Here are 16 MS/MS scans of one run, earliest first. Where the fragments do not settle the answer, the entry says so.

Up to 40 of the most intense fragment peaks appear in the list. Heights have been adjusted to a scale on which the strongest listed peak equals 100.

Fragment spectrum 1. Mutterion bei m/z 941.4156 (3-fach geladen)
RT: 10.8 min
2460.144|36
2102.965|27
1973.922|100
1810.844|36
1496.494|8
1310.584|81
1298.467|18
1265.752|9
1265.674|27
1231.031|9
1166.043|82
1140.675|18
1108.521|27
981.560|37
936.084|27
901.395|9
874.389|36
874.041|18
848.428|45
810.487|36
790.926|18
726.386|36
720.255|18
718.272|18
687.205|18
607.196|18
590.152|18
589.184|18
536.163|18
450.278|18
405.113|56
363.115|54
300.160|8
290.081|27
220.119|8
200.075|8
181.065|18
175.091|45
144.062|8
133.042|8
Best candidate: AMC(cam)EDLEYDDEPDDEGKPQKRPGK
ID confidence: fairly high
Molecular formula: C116H180N32O46S2
Matched intensity: 62%
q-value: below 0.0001
Ion assignments:
2460.144|36 "y21"
2102.965|27 "y18"
1973.922|100 "y17"
1810.844|36 "y16"
1496.494|8 "none"
1310.584|81 "y22^2"
1298.467|18 "none"
1265.752|9 "none"
1265.674|27 "none"
1231.031|9 "none"
1166.043|82 "y20^2"
1140.675|18 "none"
1108.521|27 "y19^2"
981.560|37 "none"
936.084|27 "none"
901.395|9 "none"
874.389|36 "none"
874.041|18 "none"
848.428|45 "y15^2"
810.487|36 "y7"
790.926|18 "none"
726.386|36 "y13^2"
720.255|18 "b6"
718.272|18 "none"
687.205|18 "none"
607.196|18 "b5"
590.152|18 "none"
589.184|18 "b5-H2O"
536.163|18 "none"
450.278|18 "none"
405.113|56 "none"
363.115|54 "b3"
300.160|8 "none"
290.081|27 "internal-C(cam)E"
220.119|8 "none"
200.075|8 "none"
181.065|18 "none"
175.091|45 "a2"
144.062|8 "none"
133.042|8 "imm. C(cam)"

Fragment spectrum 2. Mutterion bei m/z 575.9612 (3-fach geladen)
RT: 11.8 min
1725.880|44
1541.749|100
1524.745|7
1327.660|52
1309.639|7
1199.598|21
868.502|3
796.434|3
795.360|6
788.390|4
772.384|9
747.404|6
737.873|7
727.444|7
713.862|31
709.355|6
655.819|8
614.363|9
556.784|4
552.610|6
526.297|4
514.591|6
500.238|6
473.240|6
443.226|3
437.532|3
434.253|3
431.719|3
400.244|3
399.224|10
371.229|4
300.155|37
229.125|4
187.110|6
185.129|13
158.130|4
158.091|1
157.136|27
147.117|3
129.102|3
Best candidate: AIDVQSIHDTSRPMR
ID confidence: high
Molecular formula: C71H120N24O24S
Matched intensity: 79%
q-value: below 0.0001
Ion assignments:
1725.880|44 "parent"
1541.749|100 "y13"
1524.745|7 "y13-NH3"
1327.660|52 "y11"
1309.639|7 "y11-H2O"
1199.598|21 "y10"
868.502|3 "none"
796.434|3 "none"
795.360|6 "none"
788.390|4 "none"
772.384|9 "none"
747.404|6 "y6"
737.873|7 "none"
727.444|7 "none"
713.862|31 "y12^2"
709.355|6 "none"
655.819|8 "y11-NH3^2"
614.363|9 "none"
556.784|4 "y9^2"
552.610|6 "none"
526.297|4 "none"
514.591|6 "y13^3"
500.238|6 "y8^2"
473.240|6 "none"
443.226|3 "none"
437.532|3 "none"
434.253|3 "none"
431.719|3 "y7^2"
400.244|3 "none"
399.224|10 "b4"
371.229|4 "a4"
300.155|37 "b3"
229.125|4 "none"
187.110|6 "none"
185.129|13 "b2"
158.130|4 "none"
158.091|1 "y1-NH3"
157.136|27 "a2"
147.117|3 "none"
129.102|3 "none"

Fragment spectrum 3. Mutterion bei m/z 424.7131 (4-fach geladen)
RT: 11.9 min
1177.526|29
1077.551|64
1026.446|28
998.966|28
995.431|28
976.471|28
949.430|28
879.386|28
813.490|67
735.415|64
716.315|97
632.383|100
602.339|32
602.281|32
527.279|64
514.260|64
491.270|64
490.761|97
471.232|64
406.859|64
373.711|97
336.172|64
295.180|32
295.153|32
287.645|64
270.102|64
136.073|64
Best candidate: YHLGMNYARPTTSGK
ID confidence: fairly high
Molecular formula: C74H114N22O22S
Matched intensity: 36%
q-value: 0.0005
Ion assignments:
1177.526|29 "none"
1077.551|64 "y10-NH3"
1026.446|28 "none"
998.966|28 "none"
995.431|28 "none"
976.471|28 "none"
949.430|28 "none"
879.386|28 "b7"
813.490|67 "none"
735.415|64 "none"
716.315|97 "b6"
632.383|100 "none"
602.339|32 "none"
602.281|32 "b5"
527.279|64 "none"
514.260|64 "none"
491.270|64 "none"
490.761|97 "y9^2"
471.232|64 "b4"
406.859|64 "none"
373.711|97 "y7^2"
336.172|64 "none"
295.180|32 "none"
295.153|32 "none"
287.645|64 "none"
270.102|64 "none"
136.073|64 "imm. Y"

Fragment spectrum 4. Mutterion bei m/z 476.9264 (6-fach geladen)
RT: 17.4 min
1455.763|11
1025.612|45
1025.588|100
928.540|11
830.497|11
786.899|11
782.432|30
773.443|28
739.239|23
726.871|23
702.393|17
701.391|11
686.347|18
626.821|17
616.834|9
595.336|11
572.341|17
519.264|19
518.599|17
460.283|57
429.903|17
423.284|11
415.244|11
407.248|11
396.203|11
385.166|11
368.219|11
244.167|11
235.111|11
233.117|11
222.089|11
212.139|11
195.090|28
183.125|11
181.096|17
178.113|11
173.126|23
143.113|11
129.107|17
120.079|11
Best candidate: SIGHPGSMHLRPISTPYPVKESLQPK
ID confidence: low
Ion assignments:
1455.763|11 "y13-H2O"
1025.612|45 "none"
1025.588|100 "y9"
928.540|11 "y8"
830.497|11 "none"
786.899|11 "none"
782.432|30 "none"
773.443|28 "none"
739.239|23 "none"
726.871|23 "b14-H2O^2"
702.393|17 "none"
701.391|11 "y6"
686.347|18 "none"
626.821|17 "b12-H2O^2"
616.834|9 "none"
595.336|11 "none"
572.341|17 "y5"
519.264|19 "none"
518.599|17 "none"
460.283|57 "none"
429.903|17 "none"
423.284|11 "none"
415.244|11 "y7^2"
407.248|11 "none"
396.203|11 "none"
385.166|11 "none"
368.219|11 "none"
244.167|11 "y2"
235.111|11 "none"
233.117|11 "none"
222.089|11 "none"
212.139|11 "none"
195.090|28 "none"
183.125|11 "none"
181.096|17 "none"
178.113|11 "none"
173.126|23 "a2"
143.113|11 "none"
129.107|17 "none"
120.079|11 "none"

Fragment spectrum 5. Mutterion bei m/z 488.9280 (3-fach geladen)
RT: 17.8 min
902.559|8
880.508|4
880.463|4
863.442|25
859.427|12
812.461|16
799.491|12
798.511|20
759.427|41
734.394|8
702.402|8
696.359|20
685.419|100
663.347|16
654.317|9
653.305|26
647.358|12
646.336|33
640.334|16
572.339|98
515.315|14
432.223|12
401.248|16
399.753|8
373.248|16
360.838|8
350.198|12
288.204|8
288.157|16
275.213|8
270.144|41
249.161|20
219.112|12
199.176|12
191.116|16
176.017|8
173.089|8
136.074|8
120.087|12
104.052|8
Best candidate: YKPNVPIMM(ox)VTR
ID confidence: low
Competing matches: YKPNVPIM(ox)MVTR (very low)
The peaks do not settle the modification site.
Ion assignments, assuming the first:
902.559|8 "none"
880.508|4 "none"
880.463|4 "none"
863.442|25 "y7"
859.427|12 "none"
812.461|16 "b7"
799.491|12 "none"
798.511|20 "none"
759.427|41 "none"
734.394|8 "none"
702.402|8 "none"
696.359|20 "none"
685.419|100 "none"
663.347|16 "none"
654.317|9 "none"
653.305|26 "y5"
647.358|12 "none"
646.336|33 "none"
640.334|16 "none"
572.339|98 "none"
515.315|14 "none"
432.223|12 "y7^2"
401.248|16 "none"
399.753|8 "none"
373.248|16 "none"
360.838|8 "none"
350.198|12 "none"
288.204|8 "none"
288.157|16 "none"
275.213|8 "none"
270.144|41 "none"
249.161|20 "none"
219.112|12 "none"
199.176|12 "none"
191.116|16 "none"
176.017|8 "none"
173.089|8 "none"
136.074|8 "imm. Y"
120.087|12 "none"
104.052|8 "imm. M"

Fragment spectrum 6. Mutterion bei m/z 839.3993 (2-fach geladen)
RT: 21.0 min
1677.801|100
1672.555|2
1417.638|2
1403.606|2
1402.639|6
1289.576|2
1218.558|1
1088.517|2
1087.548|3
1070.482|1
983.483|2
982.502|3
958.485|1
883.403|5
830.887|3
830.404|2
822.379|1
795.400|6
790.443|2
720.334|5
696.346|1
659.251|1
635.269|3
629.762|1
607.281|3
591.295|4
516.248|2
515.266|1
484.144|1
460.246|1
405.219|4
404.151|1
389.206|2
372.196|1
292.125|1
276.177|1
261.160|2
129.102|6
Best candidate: KFEQYVYEMAQGGK
ID confidence: high
Molecular formula: C76H112N18O23S
Matched intensity: 83%
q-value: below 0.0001
Ion assignments:
1677.801|100 "parent"
1672.555|2 "none"
1417.638|2 "b11"
1403.606|2 "none"
1402.639|6 "y12"
1289.576|2 "b10"
1218.558|1 "b9"
1088.517|2 "none"
1087.548|3 "none"
1070.482|1 "b8-NH3"
983.483|2 "none"
982.502|3 "none"
958.485|1 "b7"
883.403|5 "y8"
830.887|3 "parent-NH3^2"
830.404|2 "parent-H2O^2"
822.379|1 "none"
795.400|6 "b6"
790.443|2 "none"
720.334|5 "y7"
696.346|1 "b5"
659.251|1 "none"
635.269|3 "none"
629.762|1 "none"
607.281|3 "none"
591.295|4 "y6"
516.248|2 "b4-NH3"
515.266|1 "b4-H2O"
484.144|1 "none"
460.246|1 "y5"
405.219|4 "b3"
404.151|1 "none"
389.206|2 "none"
372.196|1 "y4-NH3"
292.125|1 "none"
276.177|1 "b2"
261.160|2 "y3"
129.102|6 "y1-H2O"

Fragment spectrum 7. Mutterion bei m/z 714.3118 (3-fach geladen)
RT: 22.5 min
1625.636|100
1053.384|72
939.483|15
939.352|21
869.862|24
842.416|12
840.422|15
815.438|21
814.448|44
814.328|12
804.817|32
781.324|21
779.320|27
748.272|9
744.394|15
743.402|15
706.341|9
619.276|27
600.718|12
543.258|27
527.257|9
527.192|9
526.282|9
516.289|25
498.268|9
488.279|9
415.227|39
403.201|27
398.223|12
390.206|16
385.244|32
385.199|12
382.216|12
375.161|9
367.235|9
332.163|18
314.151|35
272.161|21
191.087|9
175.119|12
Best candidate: MSLALPTGAVM(ox)NC(cam)C(cam)DNSGAR
ID confidence: high
Molecular formula: C83H141N27O31S4
Matched intensity: 61%
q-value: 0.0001
Ion assignments:
1625.636|100 "y15"
1053.384|72 "y9"
939.483|15 "none"
939.352|21 "y8"
869.862|24 "y16^2"
842.416|12 "none"
840.422|15 "none"
815.438|21 "none"
814.448|44 "none"
814.328|12 "none"
804.817|32 "y15-NH3^2"
781.324|21 "none"
779.320|27 "y7"
748.272|9 "none"
744.394|15 "none"
743.402|15 "none"
706.341|9 "none"
619.276|27 "y6"
600.718|12 "y10^2"
543.258|27 "none"
527.257|9 "none"
527.192|9 "y9^2"
526.282|9 "none"
516.289|25 "b5"
498.268|9 "b5-H2O"
488.279|9 "none"
415.227|39 "none"
403.201|27 "b4"
398.223|12 "none"
390.206|16 "y4"
385.244|32 "internal-SLAL"
385.199|12 "none"
382.216|12 "none"
375.161|9 "none"
367.235|9 "none"
332.163|18 "b3"
314.151|35 "b3-H2O"
272.161|21 "internal-SLA"
191.087|9 "a2"
175.119|12 "y1"

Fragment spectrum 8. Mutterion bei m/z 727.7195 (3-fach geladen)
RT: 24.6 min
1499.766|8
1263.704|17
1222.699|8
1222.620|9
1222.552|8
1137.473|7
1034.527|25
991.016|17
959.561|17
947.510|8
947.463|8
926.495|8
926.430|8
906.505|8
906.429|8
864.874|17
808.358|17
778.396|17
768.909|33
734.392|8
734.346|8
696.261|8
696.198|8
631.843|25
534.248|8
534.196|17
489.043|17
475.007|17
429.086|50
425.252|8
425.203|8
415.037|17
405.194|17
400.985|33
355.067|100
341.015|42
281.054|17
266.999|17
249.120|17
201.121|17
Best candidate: LSSAVGWKYETVVDKLEEK
ID confidence: fairly high
Molecular formula: C99H157N23O32
Matched intensity: 13%
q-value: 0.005
Ion assignments:
1499.766|8 "none"
1263.704|17 "none"
1222.699|8 "none"
1222.620|9 "b11"
1222.552|8 "none"
1137.473|7 "none"
1034.527|25 "y18^2"
991.016|17 "y17^2"
959.561|17 "none"
947.510|8 "y16^2"
947.463|8 "none"
926.495|8 "none"
926.430|8 "none"
906.505|8 "none"
906.429|8 "none"
864.874|17 "none"
808.358|17 "none"
778.396|17 "none"
768.909|33 "none"
734.392|8 "none"
734.346|8 "none"
696.261|8 "none"
696.198|8 "none"
631.843|25 "none"
534.248|8 "none"
534.196|17 "none"
489.043|17 "none"
475.007|17 "none"
429.086|50 "none"
425.252|8 "none"
425.203|8 "none"
415.037|17 "none"
405.194|17 "y3"
400.985|33 "none"
355.067|100 "none"
341.015|42 "none"
281.054|17 "none"
266.999|17 "none"
249.120|17 "none"
201.121|17 "b2"

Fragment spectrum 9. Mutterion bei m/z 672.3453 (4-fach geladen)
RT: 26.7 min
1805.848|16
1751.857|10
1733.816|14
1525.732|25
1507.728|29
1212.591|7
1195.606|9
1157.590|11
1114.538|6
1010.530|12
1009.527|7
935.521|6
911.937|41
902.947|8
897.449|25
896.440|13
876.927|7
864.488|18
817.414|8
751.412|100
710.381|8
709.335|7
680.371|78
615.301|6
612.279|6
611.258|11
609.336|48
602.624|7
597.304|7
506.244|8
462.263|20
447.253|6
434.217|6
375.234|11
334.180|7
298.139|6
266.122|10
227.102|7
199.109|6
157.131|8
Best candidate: QHSVAGEPGIHVPTDPEALAAFSTVR
ID confidence: fairly high
Molecular formula: C118H184N34O38
Matched intensity: 76%
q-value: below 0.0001
Ion assignments:
1805.848|16 "b18-NH3"
1751.857|10 "b17"
1733.816|14 "b17-H2O"
1525.732|25 "b15"
1507.728|29 "b15-H2O"
1212.591|7 "b12"
1195.606|9 "b12-NH3"
1157.590|11 "none"
1114.538|6 "none"
1010.530|12 "none"
1009.527|7 "none"
935.521|6 "y9"
911.937|41 "b18^2"
902.947|8 "b18-H2O^2"
897.449|25 "none"
896.440|13 "none"
876.927|7 "none"
864.488|18 "y8"
817.414|8 "none"
751.412|100 "y7"
710.381|8 "none"
709.335|7 "b7"
680.371|78 "y6"
615.301|6 "none"
612.279|6 "none"
611.258|11 "none"
609.336|48 "y5"
602.624|7 "none"
597.304|7 "none"
506.244|8 "b5-NH3"
462.263|20 "y4"
447.253|6 "none"
434.217|6 "b4-H2O"
375.234|11 "y3"
334.180|7 "none"
298.139|6 "internal-PEA"
266.122|10 "b2"
227.102|7 "internal-EP"
199.109|6 "internal-PT"
157.131|8 "none"

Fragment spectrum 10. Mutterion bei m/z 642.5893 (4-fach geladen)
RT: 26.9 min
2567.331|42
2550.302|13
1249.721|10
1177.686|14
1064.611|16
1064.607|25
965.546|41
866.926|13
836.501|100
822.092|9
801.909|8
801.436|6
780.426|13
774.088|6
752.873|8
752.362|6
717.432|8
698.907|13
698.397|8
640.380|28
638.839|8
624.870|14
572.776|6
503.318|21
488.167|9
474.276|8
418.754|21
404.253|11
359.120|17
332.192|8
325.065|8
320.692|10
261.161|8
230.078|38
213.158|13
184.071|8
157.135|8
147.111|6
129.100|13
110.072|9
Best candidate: NDEEDAKEKLFALVEPVHVASVK
ID confidence: high
Molecular formula: C114H183N29O38
Matched intensity: 71%
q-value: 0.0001
Ion assignments:
2567.331|42 "parent"
2550.302|13 "none"
1249.721|10 "none"
1177.686|14 "y11"
1064.611|16 "y10"
1064.607|25 "none"
965.546|41 "y9"
866.926|13 "none"
836.501|100 "y8"
822.092|9 "none"
801.909|8 "b14^2"
801.436|6 "none"
780.426|13 "none"
774.088|6 "none"
752.873|8 "none"
752.362|6 "b13^2"
717.432|8 "none"
698.907|13 "none"
698.397|8 "y13^2"
640.380|28 "y6"
638.839|8 "none"
624.870|14 "y12^2"
572.776|6 "none"
503.318|21 "y5"
488.167|9 "b4"
474.276|8 "y9-H2O^2"
418.754|21 "y8^2"
404.253|11 "y4"
359.120|17 "b3"
332.192|8 "none"
325.065|8 "none"
320.692|10 "y6^2"
261.161|8 "internal-LF"
230.078|38 "b2"
213.158|13 "internal-LV"
184.071|8 "none"
157.135|8 "none"
147.111|6 "y1"
129.100|13 "none"
110.072|9 "imm. H"

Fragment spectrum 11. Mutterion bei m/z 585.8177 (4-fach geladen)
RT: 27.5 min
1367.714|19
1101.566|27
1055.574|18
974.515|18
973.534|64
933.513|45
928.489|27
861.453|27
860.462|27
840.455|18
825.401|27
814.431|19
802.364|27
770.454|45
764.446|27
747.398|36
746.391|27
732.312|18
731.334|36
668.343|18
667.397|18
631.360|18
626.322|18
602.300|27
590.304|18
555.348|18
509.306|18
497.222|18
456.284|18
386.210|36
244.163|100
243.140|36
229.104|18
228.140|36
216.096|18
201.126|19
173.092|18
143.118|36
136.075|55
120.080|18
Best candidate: VKDVITNYYTAVINSNTSIPK
ID confidence: fairly high
Molecular formula: C105H170N26O34
Matched intensity: 42%
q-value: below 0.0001
Ion assignments:
1367.714|19 "b12"
1101.566|27 "none"
1055.574|18 "y10-NH3"
974.515|18 "none"
973.534|64 "y9"
933.513|45 "b8"
928.489|27 "none"
861.453|27 "none"
860.462|27 "y8"
840.455|18 "none"
825.401|27 "none"
814.431|19 "none"
802.364|27 "none"
770.454|45 "b7"
764.446|27 "none"
747.398|36 "none"
746.391|27 "y7"
732.312|18 "none"
731.334|36 "none"
668.343|18 "none"
667.397|18 "none"
631.360|18 "none"
626.322|18 "b11-NH3^2"
602.300|27 "none"
590.304|18 "b10-H2O^2"
555.348|18 "b5"
509.306|18 "none"
497.222|18 "none"
456.284|18 "internal-KDVI"
386.210|36 "none"
244.163|100 "y2"
243.140|36 "none"
229.104|18 "none"
228.140|36 "none"
216.096|18 "none"
201.126|19 "none"
173.092|18 "none"
143.118|36 "none"
136.075|55 "imm. Y"
120.080|18 "none"

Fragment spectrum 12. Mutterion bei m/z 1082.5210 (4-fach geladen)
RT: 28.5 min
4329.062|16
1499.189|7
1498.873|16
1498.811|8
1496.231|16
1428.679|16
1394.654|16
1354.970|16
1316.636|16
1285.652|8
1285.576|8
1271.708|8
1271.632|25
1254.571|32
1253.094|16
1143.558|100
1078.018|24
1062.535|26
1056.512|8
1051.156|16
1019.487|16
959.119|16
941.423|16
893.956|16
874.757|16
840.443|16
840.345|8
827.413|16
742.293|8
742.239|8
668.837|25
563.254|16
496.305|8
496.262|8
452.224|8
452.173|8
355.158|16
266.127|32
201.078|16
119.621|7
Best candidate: HQDVTVFLHTASPFHFNTDNVEKDLYQPAEEGTNNALK
ID confidence: low
Ion assignments:
4329.062|16 "none"
1499.189|7 "none"
1498.873|16 "none"
1498.811|8 "none"
1496.231|16 "y26^2"
1428.679|16 "none"
1394.654|16 "none"
1354.970|16 "none"
1316.636|16 "none"
1285.652|8 "none"
1285.576|8 "none"
1271.708|8 "none"
1271.632|25 "y12"
1254.571|32 "y12-NH3"
1253.094|16 "none"
1143.558|100 "y11"
1078.018|24 "parent-H2O^4"
1062.535|26 "none"
1056.512|8 "none"
1051.156|16 "none"
1019.487|16 "b26^3"
959.119|16 "none"
941.423|16 "none"
893.956|16 "none"
874.757|16 "none"
840.443|16 "none"
840.345|8 "none"
827.413|16 "b7"
742.293|8 "none"
742.239|8 "none"
668.837|25 "b12^2"
563.254|16 "b5-H2O"
496.305|8 "none"
496.262|8 "none"
452.224|8 "none"
452.173|8 "none"
355.158|16 "none"
266.127|32 "b2"
201.078|16 "none"
119.621|7 "none"

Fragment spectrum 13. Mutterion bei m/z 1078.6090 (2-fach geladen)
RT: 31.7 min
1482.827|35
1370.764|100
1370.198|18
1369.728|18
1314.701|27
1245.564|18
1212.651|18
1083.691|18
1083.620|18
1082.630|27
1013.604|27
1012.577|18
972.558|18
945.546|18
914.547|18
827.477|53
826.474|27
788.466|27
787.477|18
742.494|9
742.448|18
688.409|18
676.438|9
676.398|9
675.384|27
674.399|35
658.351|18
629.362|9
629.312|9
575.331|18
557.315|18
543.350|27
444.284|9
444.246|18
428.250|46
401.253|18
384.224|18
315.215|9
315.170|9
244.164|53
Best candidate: LTNVFVIGTEAGKPWVSLPK
ID confidence: fairly high
Molecular formula: C102H162N24O27
Matched intensity: 42%
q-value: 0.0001
Ion assignments:
1482.827|35 "y14"
1370.764|100 "none"
1370.198|18 "none"
1369.728|18 "y13"
1314.701|27 "none"
1245.564|18 "none"
1212.651|18 "none"
1083.691|18 "none"
1083.620|18 "none"
1082.630|27 "y10"
1013.604|27 "none"
1012.577|18 "none"
972.558|18 "none"
945.546|18 "b9"
914.547|18 "none"
827.477|53 "b8-NH3"
826.474|27 "y7"
788.466|27 "none"
787.477|18 "b7"
742.494|9 "none"
742.448|18 "none"
688.409|18 "none"
676.438|9 "none"
676.398|9 "none"
675.384|27 "none"
674.399|35 "b6"
658.351|18 "none"
629.362|9 "none"
629.312|9 "none"
575.331|18 "none"
557.315|18 "b5-H2O"
543.350|27 "y5"
444.284|9 "y4"
444.246|18 "none"
428.250|46 "b4"
401.253|18 "none"
384.224|18 "none"
315.215|9 "none"
315.170|9 "none"
244.164|53 "y2"

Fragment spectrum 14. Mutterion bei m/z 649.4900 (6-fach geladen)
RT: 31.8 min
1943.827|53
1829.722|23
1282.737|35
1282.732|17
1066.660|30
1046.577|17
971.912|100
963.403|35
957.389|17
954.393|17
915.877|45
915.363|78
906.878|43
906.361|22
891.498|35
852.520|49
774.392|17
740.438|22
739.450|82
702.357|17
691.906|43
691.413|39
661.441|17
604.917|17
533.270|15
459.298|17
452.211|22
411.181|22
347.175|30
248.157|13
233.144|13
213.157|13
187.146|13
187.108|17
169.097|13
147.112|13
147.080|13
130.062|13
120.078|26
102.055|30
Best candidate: EKEHDDESSGKDDLDELPPTSSVVSETLIGHILATK
ID confidence: fairly high
Molecular formula: C165H267N43O65
Matched intensity: 50%
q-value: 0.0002
Ion assignments:
1943.827|53 "none"
1829.722|23 "b16"
1282.737|35 "y12"
1282.732|17 "none"
1066.660|30 "y10"
1046.577|17 "none"
971.912|100 "b17^2"
963.403|35 "b17-NH3^2"
957.389|17 "none"
954.393|17 "none"
915.877|45 "none"
915.363|78 "b16^2"
906.878|43 "none"
906.361|22 "b16-H2O^2"
891.498|35 "none"
852.520|49 "y8"
774.392|17 "none"
740.438|22 "none"
739.450|82 "y7"
702.357|17 "none"
691.906|43 "none"
691.413|39 "y13^2"
661.441|17 "none"
604.917|17 "none"
533.270|15 "none"
459.298|17 "none"
452.211|22 "none"
411.181|22 "none"
347.175|30 "none"
248.157|13 "y2"
233.144|13 "none"
213.157|13 "none"
187.146|13 "none"
187.108|17 "internal-SV"
169.097|13 "internal-SV-H2O"
147.112|13 "y1"
147.080|13 "none"
130.062|13 "none"
120.078|26 "none"
102.055|30 "a1"

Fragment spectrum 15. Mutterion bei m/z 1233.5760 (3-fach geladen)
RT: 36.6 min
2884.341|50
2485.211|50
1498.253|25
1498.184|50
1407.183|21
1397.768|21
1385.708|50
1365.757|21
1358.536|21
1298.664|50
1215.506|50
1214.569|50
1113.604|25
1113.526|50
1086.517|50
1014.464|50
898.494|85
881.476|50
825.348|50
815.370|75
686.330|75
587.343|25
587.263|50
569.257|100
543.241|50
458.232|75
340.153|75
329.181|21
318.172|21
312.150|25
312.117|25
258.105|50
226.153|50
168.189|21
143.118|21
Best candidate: SAADLEVEAEAEGAADAVAGLEEDAESAEPVDNTPKK
ID confidence: low
Ion assignments:
2884.341|50 "y29"
2485.211|50 "none"
1498.253|25 "none"
1498.184|50 "y30-H2O^2"
1407.183|21 "none"
1397.768|21 "none"
1385.708|50 "y13"
1365.757|21 "none"
1358.536|21 "none"
1298.664|50 "none"
1215.506|50 "b12"
1214.569|50 "none"
1113.604|25 "none"
1113.526|50 "none"
1086.517|50 "none"
1014.464|50 "none"
898.494|85 "y8"
881.476|50 "y8-NH3"
825.348|50 "none"
815.370|75 "b8"
686.330|75 "b7"
587.343|25 "y5"
587.263|50 "b6"
569.257|100 "b6-H2O"
543.241|50 "none"
458.232|75 "b5"
340.153|75 "none"
329.181|21 "none"
318.172|21 "none"
312.150|25 "none"
312.117|25 "none"
258.105|50 "internal-AAD"
226.153|50 "internal-PK"
168.189|21 "none"
143.118|21 "none"

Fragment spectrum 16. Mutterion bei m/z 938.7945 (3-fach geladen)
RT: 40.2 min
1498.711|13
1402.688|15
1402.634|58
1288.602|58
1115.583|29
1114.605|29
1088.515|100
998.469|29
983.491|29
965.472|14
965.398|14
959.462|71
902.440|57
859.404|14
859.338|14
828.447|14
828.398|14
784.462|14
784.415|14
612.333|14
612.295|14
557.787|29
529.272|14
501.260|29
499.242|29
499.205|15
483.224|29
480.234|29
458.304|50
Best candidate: QTGAASLADSVLNALNEAEGEDEAPTLK
ID confidence: low
Ion assignments:
1498.711|13 "y14-NH3"
1402.688|15 "none"
1402.634|58 "y13"
1288.602|58 "y12"
1115.583|29 "none"
1114.605|29 "none"
1088.515|100 "y10"
998.469|29 "none"
983.491|29 "b11-H2O"
965.472|14 "none"
965.398|14 "none"
959.462|71 "y9"
902.440|57 "y8"
859.404|14 "none"
859.338|14 "none"
828.447|14 "none"
828.398|14 "none"
784.462|14 "none"
784.415|14 "none"
612.333|14 "none"
612.295|14 "b7-NH3"
557.787|29 "none"
529.272|14 "none"
501.260|29 "none"
499.242|29 "none"
499.205|15 "none"
483.224|29 "none"
480.234|29 "y9^2"
458.304|50 "y4"

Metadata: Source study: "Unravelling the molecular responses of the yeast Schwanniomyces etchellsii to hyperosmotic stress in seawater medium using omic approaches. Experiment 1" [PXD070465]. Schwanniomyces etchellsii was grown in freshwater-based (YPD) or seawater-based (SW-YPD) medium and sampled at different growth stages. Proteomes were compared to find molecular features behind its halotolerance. Conditions of this sample: organism: Schwanniomyces etchellsii; strain: CECT 11406; material: yeast cells. The sample was digested using trypsin. The instrument in this experiment was TripleTOF 6600+.